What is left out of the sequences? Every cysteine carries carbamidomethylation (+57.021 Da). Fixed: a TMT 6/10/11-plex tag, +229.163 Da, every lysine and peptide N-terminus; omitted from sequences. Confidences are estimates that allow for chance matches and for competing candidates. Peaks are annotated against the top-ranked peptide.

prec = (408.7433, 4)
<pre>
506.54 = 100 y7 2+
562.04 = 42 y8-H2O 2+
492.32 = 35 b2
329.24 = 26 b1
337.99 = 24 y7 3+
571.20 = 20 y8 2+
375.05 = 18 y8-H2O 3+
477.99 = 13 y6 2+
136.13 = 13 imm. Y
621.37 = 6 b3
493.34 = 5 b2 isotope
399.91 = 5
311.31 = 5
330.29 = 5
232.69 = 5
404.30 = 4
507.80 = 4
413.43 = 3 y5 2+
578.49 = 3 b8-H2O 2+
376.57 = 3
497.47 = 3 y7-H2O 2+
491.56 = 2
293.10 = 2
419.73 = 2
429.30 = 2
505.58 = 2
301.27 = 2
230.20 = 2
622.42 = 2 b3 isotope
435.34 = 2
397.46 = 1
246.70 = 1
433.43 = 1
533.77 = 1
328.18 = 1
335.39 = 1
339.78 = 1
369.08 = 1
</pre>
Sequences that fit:
1) VYEGERPLT[Dehydrated]K (85%)
2) something else (15%)
PTMs: dehydration on T9
Elemental formula: C69[13C]8H124N16[15N]2O20
Theoretical neutral mass: 1630.9448 Da
Mass error: -0.5 ppm
Share of listed intensity explained: 85%
Bond coverage: 5 of 9
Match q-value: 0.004
Protein's organism: Homo sapiens
Neutral mass: 1630.944 Da

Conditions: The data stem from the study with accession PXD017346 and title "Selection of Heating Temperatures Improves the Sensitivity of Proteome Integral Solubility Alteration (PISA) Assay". Sample organism: Homo sapiens. Lysates reduced (TCEP), alkylated (iodoacetamide), SP3 on-bead Lys-C/trypsin digestion, TMT labelling, pooling, high-pH reversed-phase fractionation into 24 fractions; LC-MS/MS with FAIMS on Orbitrap Fusion. Conditions of this sample: material: cell line lysate. The peptides come from proteins digested with trypsin. Data were collected with CID fragmentation on Orbitrap Fusion. Expect fragment mass errors of up to 0.5 m/z.